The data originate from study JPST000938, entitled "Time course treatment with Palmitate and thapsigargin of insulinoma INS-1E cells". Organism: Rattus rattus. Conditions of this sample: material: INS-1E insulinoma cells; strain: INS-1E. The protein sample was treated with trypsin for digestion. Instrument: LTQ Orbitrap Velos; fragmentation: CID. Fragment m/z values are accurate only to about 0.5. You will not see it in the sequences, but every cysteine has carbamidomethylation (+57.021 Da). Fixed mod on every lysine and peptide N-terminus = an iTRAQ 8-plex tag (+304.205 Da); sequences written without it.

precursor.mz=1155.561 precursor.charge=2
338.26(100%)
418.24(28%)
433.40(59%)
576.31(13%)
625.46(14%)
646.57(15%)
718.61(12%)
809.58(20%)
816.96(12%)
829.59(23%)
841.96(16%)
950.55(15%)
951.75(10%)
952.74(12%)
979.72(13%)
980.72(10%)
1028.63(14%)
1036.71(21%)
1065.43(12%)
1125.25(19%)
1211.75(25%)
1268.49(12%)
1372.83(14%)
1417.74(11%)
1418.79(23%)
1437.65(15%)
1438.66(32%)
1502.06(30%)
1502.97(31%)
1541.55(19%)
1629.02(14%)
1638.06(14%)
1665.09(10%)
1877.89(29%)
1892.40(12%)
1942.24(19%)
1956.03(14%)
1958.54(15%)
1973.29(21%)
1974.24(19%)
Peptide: QAAAYGLGVM[Oxidation]AQFGGDDYR [99%]
Molecular formula: C94[13C]7H152N27[15N]O32S
Calculated mass: 2309.1053 Da
Bond coverage: 10 of 18
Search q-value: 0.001
Protein: Ran-binding protein 6 (Ranbp6, D4A634)
Residues: 931-949
Order not fixed by the main ion series: G6-L7, V9-M10, A11-Q12, G15-D17, Y18-R19
Assigned peaks: 338.26 y2, 625.46 y5, 829.59 y7, 1028.63 y9, 1502.06 y14, 1665.09 y15, 1877.89 y18, 433.40 b1, 646.57 b4, 809.58 b5, 979.72 b7, 1036.71 b8, 1629.02 b13, 1973.29 b17, 1956.03 b17-NH3, 980.72 b7 M+1, 1502.97 y14 M+1, 1974.24 b17 M+1